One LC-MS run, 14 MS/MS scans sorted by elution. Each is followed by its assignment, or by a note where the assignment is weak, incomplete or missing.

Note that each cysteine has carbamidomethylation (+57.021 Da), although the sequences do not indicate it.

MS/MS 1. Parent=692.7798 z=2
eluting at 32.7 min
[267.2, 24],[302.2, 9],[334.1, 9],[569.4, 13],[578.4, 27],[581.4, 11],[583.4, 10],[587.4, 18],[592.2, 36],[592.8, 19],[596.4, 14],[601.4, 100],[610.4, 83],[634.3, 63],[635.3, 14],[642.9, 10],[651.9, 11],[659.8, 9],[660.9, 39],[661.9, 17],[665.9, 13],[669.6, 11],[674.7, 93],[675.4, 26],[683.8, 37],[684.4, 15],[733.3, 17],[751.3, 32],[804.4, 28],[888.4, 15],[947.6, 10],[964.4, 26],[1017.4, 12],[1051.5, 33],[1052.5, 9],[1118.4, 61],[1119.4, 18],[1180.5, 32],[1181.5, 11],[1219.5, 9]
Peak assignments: 267.2 y2 | 334.1 b3 | 610.4 b11++ | 634.3 y5 | 635.3 y5 13C | 683.8 prec-H2O++ | 733.3 b7-H2O | 751.3 b7 | 804.4 y7 | 888.4 b8 | 964.4 y8 | 1017.4 b9 | 1051.5 y9 | 1052.5 y9 13C | 1118.4 b10 | 1119.4 b10 13C | 1180.5 y10 | 1181.5 y10 13C | 1219.5 b11
Rank 1: GM(+15.99)ESCGIHETTF
Probability: 99%
PTMs: oxidation on M2
Calculated mass: 1383.5435 Da
Explained intensity: 51%
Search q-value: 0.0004
Residues the ladder does not order: G1-M2, G6-I7

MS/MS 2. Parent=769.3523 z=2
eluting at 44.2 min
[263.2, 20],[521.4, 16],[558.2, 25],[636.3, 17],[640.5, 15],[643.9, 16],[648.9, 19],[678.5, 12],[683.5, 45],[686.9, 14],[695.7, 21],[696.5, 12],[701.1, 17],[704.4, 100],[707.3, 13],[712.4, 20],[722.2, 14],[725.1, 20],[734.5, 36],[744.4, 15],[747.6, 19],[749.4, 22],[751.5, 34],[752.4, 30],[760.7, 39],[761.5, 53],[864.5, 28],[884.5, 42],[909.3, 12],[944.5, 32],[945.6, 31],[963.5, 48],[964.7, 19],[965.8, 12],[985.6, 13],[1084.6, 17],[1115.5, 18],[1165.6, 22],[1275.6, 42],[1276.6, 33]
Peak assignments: 263.2 y2 | 558.2 b6 | 686.9 b14++ | 707.3 y6 | 744.4 b8 | 760.7 prec-H2O++ | 944.5 b10 | 1115.5 b12 | 1275.6 b13 | 1276.6 b13 13C
Rank 1: VKAGSDGESIGNCPF
Probability: 99%
PTMs: only the fixed ones
Calculated mass: 1536.6879 Da
Explained intensity: 24%
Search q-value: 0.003
Residues the ladder does not order: V1-D6, G7-E8, G11-N12

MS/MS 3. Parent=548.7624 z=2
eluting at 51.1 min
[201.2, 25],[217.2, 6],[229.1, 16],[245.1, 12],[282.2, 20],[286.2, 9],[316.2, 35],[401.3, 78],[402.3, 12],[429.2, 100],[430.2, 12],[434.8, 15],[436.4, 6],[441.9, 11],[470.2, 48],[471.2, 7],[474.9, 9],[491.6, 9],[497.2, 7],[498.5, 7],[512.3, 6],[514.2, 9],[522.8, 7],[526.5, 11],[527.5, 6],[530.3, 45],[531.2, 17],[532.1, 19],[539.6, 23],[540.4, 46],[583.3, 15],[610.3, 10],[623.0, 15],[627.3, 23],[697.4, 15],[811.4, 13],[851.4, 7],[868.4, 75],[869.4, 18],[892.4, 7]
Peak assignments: 201.2 a2 | 229.1 b2 | 286.2 b3 | 434.8 y7++ | 470.2 y3 | 471.2 y3 13C | 497.2 b5-NH3 | 514.2 b5 | 539.6 prec-H2O++ | 583.3 y4 | 610.3 b6-NH3 | 627.3 b6 | 697.4 y5 | 811.4 y6 | 851.4 y7-NH3 | 868.4 y7 | 869.4 y7 13C | 892.4 b8
Rank 1: DLGNNIHQW
Probability: 99%
PTMs: none
Calculated mass: 1095.5098 Da
Explained intensity: 41%
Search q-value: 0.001
Residues the ladder does not order: D1-L2, H7-Q8

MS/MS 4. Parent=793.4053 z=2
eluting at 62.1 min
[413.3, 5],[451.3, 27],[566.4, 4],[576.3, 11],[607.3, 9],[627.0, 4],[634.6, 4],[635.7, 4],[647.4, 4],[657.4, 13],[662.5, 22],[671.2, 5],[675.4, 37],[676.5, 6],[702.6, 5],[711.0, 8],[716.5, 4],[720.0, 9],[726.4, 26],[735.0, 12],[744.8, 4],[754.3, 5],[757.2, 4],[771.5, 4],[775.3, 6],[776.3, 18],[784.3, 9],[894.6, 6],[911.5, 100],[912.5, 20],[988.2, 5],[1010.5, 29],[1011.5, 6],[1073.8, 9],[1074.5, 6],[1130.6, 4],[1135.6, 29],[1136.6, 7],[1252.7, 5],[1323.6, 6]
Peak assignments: 451.3 y3 | 566.4 y4 | 576.3 b6 | 627.0 y11++ | 647.4 a7 | 657.4 b7-H2O | 662.5 y12++ | 675.4 b7 | 676.5 b7 13C | 711.0 b13++ | 754.3 b8-H2O | 784.3 prec-H2O++ | 911.5 y7 | 912.5 y7 13C | 1010.5 y8 | 1011.5 y8 13C | 1135.6 b11 | 1136.6 b11 13C | 1252.7 y11 | 1323.6 y12
Rank 1: YVAGGKVPTFDERF
Probability: 99%
PTMs: none
Calculated mass: 1584.7936 Da
Explained intensity: 70%
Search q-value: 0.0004
Residues the ladder does not order: Y1-V2, G4-K6, P8-F10, E12-R13

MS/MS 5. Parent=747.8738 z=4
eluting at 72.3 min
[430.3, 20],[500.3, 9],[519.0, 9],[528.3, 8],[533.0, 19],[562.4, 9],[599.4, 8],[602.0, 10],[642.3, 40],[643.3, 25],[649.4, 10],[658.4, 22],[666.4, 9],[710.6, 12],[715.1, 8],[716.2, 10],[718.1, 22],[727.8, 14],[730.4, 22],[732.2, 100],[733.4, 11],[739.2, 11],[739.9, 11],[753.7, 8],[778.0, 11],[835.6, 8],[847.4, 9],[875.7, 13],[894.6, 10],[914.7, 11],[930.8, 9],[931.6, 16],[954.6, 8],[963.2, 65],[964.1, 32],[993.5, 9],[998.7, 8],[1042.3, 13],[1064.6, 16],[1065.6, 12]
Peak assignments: 533.0 b11++ | 642.3 y17+++ | 718.1 b15++ | 753.7 b16++ | 778.0 y13++ | 835.6 y14++ | 875.7 b18++ | 914.7 y16++ | 963.2 y17++ | 993.5 y8 | 998.7 b20++ or y18++ | 1042.3 y19++ | 1064.6 b11 | 1065.6 b11 13C
Rank 1: (-17.03)-QGGAKRVIISAPSADAPM(+15.99)FVM(+15.99)GVNHEKY
Probability: 90%
PTMs: cyclisation to pyroglutamate on the N-terminus, oxidation on M18 and oxidation on M21
Calculated mass: 2987.4633 Da
Explained intensity: 38%
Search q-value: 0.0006
Residues the ladder does not order: Q1-I9, S10-A11, S13-A14, P17-M18, F19-V20, M21-Y28

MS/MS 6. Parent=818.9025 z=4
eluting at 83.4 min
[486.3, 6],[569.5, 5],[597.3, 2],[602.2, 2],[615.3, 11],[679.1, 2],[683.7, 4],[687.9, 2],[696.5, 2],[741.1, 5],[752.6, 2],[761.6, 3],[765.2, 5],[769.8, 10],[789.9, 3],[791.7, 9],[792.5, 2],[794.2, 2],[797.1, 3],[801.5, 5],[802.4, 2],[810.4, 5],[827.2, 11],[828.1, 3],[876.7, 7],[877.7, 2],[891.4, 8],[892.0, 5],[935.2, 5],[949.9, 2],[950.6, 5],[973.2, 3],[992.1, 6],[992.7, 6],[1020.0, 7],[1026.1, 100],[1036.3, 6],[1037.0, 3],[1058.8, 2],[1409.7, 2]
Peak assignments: 569.5 y10++ | 602.2 b6 | 741.1 y13++ | 761.6 b15++ | 791.7 y14++ | 827.2 y15++ | 876.7 y16++ | 949.9 y17++ | 1409.7 b28-H2O++
Rank 1: VVTGNMGSNDKVGDFVATDLDTGRPSTTVRY
Probability: 90%
PTMs: none
Calculated mass: 3271.5779 Da
Explained intensity: 17%
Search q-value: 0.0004
Residues the ladder does not order: V1-M6, G7-D14, D19-D21, T22-Y31

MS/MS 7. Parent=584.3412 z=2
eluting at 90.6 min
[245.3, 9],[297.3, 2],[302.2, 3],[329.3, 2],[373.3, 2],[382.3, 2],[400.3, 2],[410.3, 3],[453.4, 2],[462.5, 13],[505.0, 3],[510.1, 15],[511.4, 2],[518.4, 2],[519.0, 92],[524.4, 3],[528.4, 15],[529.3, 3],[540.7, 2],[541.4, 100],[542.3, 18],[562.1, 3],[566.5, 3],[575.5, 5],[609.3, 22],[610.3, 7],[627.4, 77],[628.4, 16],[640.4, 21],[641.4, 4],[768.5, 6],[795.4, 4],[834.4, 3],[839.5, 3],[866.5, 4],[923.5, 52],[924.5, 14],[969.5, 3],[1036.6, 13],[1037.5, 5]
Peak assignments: 245.3 y2 | 373.3 y3 | 382.3 b5-H2O | 400.3 b5 | 511.4 b6-NH3 | 524.4 y5-NH3 | 528.4 b6 | 529.3 b6 13C | 541.4 y5 | 542.3 y5 13C | 575.5 prec-H2O++ | 609.3 b7-H2O | 627.4 b7 | 628.4 b7 13C | 640.4 y6 | 641.4 y6 13C | 768.5 y7 | 795.4 b9 | 839.5 y8 | 923.5 b10 | 924.5 b10 13C | 1036.6 b11 | 1037.5 b11 13C
Rank 1: TVGAAQVPAQLL
Probability: 99%
PTMs: none
Calculated mass: 1166.6659 Da
Explained intensity: 71%
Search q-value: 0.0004
Residues the ladder does not order: T1-A4, P8-A9

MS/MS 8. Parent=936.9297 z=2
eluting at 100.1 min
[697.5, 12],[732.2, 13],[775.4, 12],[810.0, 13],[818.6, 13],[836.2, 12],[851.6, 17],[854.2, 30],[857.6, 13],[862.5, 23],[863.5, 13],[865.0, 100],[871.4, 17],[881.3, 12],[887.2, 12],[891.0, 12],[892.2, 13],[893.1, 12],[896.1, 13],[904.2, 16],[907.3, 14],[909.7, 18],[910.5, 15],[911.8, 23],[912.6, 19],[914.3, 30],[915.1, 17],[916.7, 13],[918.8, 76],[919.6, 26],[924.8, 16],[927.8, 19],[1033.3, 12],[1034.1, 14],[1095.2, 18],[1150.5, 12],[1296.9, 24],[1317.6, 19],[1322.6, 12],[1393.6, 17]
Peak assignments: 775.4 a7 | 914.3 b8-H2O | 915.1 b8-H2O 13C | 1150.5 b10 | 1322.6 b12 | 1393.6 b13
Rank 1: VALDFEQEM(+15.99)ATAASSSSL
Probability: 60%

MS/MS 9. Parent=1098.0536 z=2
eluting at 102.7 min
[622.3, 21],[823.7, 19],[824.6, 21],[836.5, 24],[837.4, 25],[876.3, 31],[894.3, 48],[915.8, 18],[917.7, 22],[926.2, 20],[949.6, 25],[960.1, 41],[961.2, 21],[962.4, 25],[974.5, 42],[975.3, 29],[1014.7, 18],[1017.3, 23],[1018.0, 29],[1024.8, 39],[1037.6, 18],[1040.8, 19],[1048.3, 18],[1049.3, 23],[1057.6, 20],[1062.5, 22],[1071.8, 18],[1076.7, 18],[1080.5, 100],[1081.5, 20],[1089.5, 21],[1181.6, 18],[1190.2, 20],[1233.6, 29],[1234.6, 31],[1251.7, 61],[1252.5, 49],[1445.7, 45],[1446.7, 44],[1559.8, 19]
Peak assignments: 622.3 y5 | 836.5 y7 | 926.2 y16++ | 949.6 y8 | 962.4 b8 | 1233.6 y11 | 1445.7 y13 | 1446.7 y13 13C
Rank 1: EKSYELPDGQVITIGNERF
Probability: 90%
PTMs: none
Calculated mass: 2194.0906 Da
Explained intensity: 20%
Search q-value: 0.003
Residues the ladder does not order: E1-S3, Y4-L6, P7-D8, G9-V11, T13-I14, G15-F19

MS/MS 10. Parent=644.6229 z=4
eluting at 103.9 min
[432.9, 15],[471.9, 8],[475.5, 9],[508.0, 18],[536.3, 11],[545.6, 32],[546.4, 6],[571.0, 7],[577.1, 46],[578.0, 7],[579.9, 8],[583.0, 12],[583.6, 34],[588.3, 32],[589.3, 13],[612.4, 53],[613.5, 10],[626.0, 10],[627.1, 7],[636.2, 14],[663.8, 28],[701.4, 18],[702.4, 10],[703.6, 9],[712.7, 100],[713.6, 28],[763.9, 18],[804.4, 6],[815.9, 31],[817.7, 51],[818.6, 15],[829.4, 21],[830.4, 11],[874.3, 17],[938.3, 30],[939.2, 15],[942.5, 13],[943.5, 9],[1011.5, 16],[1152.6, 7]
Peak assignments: 432.9 b12+++ | 471.9 y8++ | 475.5 b13+++ | 545.6 b15+++ | 588.3 y5 | 589.3 y5 13C | 626.0 b17+++ | 701.4 y6 | 702.4 y6 13C | 712.7 b13++ | 815.9 b22+++ | 817.7 b15++ | 829.4 y7 | 830.4 y7 13C | 874.3 b16++ | 938.3 b17++ | 942.5 y8 | 943.5 y8 13C | 1152.6 y10
Rank 1: RNKIIAATIENAQPILQIDNARL
Probability: 90%
PTMs: none
Calculated mass: 2574.4606 Da
Explained intensity: 54%
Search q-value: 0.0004
Residues the ladder does not order: R1-A12, P14-I15, D19-R22

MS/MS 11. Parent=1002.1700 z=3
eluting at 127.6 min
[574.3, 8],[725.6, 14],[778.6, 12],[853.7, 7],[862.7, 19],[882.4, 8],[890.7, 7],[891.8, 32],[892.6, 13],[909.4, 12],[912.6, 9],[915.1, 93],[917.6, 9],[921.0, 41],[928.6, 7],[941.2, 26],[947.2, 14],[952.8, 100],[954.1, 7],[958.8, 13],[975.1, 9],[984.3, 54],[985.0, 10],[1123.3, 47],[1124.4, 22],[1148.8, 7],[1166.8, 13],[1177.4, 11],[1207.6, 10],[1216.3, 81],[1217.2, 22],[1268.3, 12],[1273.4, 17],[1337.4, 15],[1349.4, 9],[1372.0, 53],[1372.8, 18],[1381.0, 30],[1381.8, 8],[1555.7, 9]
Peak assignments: 574.3 y5 | 725.6 y14++ | 778.6 b20++ | 912.6 y18++ | 941.2 y19++ | 1123.3 b27++ | 1148.8 y24++ | 1166.8 b28++ | 1177.4 y25++ | 1216.3 b29++ | 1273.4 b30++ | 1337.4 b31++ | 1381.0 b32++ | 1555.7 b20
Rank 1: GGPGGVGGLGGPGGFGPGGYPGGIHEVSVNQSLL
Probability: 90%
PTMs: none
Calculated mass: 3003.4839 Da
Explained intensity: 33%
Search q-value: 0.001
Residues the ladder does not order: G1-L9, G11-F15, P17-Y20, P21-V27

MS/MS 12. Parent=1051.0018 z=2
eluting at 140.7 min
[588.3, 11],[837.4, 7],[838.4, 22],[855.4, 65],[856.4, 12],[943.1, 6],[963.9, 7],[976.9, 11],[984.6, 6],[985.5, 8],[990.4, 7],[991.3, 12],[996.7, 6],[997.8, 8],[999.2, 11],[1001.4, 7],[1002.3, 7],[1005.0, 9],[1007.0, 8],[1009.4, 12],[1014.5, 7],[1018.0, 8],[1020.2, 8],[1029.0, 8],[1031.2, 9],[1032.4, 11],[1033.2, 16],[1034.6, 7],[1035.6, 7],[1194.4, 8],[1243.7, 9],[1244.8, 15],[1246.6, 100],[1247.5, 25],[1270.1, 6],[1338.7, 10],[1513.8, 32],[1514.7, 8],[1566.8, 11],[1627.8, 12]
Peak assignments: 588.3 b5 | 837.4 b8-H2O | 838.4 b8-NH3 | 855.4 b8 | 856.4 b8 13C | 1034.6 y9 | 1246.6 y11 | 1247.5 y11 13C | 1338.7 b13 | 1513.8 y14 | 1514.7 y14 13C | 1566.8 b15 | 1627.8 y15
Rank 1: TQLMNPGLPDSALDINECL
Probability: 90%
PTMs: only the fixed ones
Calculated mass: 2099.9867 Da
Explained intensity: 58%
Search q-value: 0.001
Residues the ladder does not order: T1-M4, P6-L8, P9-D10, S11-L13, D14-I15, N16-L19

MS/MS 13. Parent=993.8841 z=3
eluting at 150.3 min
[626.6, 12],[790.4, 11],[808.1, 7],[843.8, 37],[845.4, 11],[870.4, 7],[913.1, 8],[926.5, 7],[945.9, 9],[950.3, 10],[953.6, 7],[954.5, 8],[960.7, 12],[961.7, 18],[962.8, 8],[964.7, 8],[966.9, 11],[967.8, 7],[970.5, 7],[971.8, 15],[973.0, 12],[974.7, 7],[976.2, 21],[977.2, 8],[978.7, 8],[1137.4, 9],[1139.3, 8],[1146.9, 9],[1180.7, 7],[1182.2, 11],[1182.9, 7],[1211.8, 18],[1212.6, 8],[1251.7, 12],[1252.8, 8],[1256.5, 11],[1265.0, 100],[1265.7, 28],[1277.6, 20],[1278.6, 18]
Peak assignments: 790.4 b8-H2O | 843.8 y26+++ | 1137.4 y23++ | 1265.0 y26++ | 1277.6 y12 | 1278.6 y12 13C
Rank 1: (-17.03)-QNIIPASTGAAKAVGKVIPELNGKLTGMAF
Probability: 60%

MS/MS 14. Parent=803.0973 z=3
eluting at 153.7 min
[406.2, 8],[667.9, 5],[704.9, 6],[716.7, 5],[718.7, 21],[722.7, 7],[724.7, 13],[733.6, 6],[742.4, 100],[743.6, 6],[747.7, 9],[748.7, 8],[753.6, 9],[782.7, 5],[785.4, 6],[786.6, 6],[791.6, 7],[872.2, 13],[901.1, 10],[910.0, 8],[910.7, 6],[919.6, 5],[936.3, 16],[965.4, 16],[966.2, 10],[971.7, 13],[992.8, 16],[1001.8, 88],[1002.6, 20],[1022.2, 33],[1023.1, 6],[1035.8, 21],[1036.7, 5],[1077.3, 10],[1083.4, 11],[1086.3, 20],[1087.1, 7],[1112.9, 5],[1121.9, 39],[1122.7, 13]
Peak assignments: 406.2 b3 | 724.7 b19+++ | 872.2 b15++ | 910.0 y16++ | 936.3 b16++ | 971.7 b17++ | 1001.8 y18++ | 1035.8 b18++ | 1077.3 b19-H2O++ | 1083.4 y19++ | 1086.3 b19++ | 1121.9 b20++
Rank 1: (+42.01)-SLYPSLEDLKVDKVIQAQTAF
Probability: 90%
PTMs: acetylation on the N-terminus
Calculated mass: 2406.2682 Da
Explained intensity: 42%
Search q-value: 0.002
Residues the ladder does not order: S1-L2, P4-S5, L6-I15

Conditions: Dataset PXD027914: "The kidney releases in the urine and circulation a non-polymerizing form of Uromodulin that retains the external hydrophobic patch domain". Organism of origin: Homo sapiens. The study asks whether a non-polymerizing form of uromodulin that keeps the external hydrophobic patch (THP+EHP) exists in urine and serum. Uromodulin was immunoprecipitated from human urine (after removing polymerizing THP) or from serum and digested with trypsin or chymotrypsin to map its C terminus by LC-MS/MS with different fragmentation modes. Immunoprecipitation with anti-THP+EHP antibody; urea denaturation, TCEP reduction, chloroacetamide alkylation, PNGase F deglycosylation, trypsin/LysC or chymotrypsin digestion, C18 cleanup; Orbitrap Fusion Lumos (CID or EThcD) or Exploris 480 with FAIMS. Sample conditions: method: Orbitrap Fusion Lumos, chymotrypsin digest, CID. Digestion enzyme: chymotrypsin. MS/MS fragmentation: CID. Fragment m/z values are accurate only to about 0.5.